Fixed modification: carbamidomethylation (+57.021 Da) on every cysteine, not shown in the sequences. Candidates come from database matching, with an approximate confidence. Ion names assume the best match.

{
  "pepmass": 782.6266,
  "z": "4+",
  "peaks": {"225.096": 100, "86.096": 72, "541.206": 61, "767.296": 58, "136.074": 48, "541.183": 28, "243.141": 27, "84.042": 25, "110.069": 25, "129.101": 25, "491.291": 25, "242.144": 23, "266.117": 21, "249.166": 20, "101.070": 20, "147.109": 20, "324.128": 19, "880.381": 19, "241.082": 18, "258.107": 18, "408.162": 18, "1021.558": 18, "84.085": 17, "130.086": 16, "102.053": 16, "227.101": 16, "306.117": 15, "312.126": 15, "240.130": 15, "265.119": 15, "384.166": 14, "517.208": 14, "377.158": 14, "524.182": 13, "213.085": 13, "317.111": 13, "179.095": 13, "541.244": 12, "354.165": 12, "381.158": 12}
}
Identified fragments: 491.291 (y5), 1021.558 (y10), 225.096 (b2), 312.126 (b3), 541.206 (b5), 767.296 (b7), 880.381 (b8), 129.101 (y1-H2O), 130.086 (y1-NH3), 408.162 (b4-H2O), 524.182 (b5-NH3), 227.101 (internal PE), 258.107 (internal QE), 317.111 (internal SND), 324.128 (internal GEH), 86.096 (immonium L/I), 101.070 (immonium Q), 110.069 (immonium H), 136.074 (immonium Y)
Best match: SHSNDPELQEYLEQLGEHQTTSIGSSLK [0.90]
Molecular formula: C132H207N37O51; Precursor error: +1.0 ppm; Intensity explained: 62%; Cleavages seen: 7 of 27; From protein: 3'(2'),5'-bisphosphate nucleotidase CysQ (cysQ, A6THC5); Residues: 157-184; Organism: Klebsiella pneumoniae; Order not fixed by the main ion series: S1-H2, N4-D5, P6-E7, Q9-H18, Q19-I23, G24-K28

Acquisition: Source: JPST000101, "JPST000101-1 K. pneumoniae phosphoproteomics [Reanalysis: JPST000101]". Species of origin: Klebsiella pneumoniae. Recorded for this sample: extract: phosphopeptide enrichment. Protein digestion was performed with trypsin. MS used: TripleTOF 5600.